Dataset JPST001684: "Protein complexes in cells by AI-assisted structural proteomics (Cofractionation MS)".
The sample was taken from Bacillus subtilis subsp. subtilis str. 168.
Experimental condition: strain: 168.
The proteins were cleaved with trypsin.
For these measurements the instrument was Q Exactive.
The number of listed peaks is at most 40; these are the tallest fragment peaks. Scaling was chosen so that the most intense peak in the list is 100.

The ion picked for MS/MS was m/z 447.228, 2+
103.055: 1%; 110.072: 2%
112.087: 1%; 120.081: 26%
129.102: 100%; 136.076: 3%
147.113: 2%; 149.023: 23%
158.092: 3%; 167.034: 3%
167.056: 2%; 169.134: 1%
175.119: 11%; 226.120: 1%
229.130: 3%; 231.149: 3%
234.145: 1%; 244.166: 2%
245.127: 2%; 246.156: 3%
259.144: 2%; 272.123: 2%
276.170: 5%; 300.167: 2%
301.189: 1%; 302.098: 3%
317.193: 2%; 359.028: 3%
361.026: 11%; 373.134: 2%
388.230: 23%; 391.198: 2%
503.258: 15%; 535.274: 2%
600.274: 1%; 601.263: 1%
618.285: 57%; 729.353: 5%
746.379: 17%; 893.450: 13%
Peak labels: y1 = 175.119 | y2 = 246.156 | y3 = 317.193 | y4 = 388.230 | y5 = 503.258 | y6 = 618.285 | y7 = 746.379 | b2 = 276.170 | b3 = 391.198 | y1-NH3 = 158.092 | y2-NH3 = 229.130 | y3-NH3 = 300.167 | y6-H2O = 600.274 | y6-NH3 = 601.263 | y7-NH3 = 729.353 | b2-NH3 = 259.144 | precursor = 893.450 | int. DDA = 302.098 | int. DDAA = 373.134 | immonium R-NH3 = 112.087 | immonium F = 120.081
Rank 1: FKDDAAAR, probability 99%
Mods: none
Share of listed intensity explained: 54%
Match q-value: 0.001
Protein match: GTP cyclohydrolase 1 (folE, P19465)
Position in protein: 172-179
Protein's organism: Bacillus subtilis